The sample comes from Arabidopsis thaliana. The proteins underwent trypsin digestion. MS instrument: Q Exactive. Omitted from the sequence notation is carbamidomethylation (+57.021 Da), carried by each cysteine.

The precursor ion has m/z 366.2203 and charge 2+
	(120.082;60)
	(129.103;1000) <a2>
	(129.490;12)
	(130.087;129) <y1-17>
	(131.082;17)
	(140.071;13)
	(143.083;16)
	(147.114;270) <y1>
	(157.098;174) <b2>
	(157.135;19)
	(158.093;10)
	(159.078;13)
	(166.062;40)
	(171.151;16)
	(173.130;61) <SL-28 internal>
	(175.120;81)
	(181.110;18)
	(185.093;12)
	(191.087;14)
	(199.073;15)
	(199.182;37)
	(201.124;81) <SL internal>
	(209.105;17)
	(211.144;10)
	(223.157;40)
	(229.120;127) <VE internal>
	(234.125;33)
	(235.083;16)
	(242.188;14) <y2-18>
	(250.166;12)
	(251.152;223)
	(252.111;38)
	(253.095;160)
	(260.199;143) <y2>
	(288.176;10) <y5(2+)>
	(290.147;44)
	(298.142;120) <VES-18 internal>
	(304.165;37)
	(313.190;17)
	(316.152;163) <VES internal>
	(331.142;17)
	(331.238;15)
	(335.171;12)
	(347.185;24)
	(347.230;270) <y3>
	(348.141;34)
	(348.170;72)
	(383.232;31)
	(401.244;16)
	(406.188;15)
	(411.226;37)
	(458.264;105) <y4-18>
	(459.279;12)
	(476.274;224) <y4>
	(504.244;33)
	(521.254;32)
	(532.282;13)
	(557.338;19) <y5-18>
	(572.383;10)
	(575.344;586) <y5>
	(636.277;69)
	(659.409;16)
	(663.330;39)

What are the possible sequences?
GVVESLK, 0.98

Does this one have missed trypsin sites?
It has none.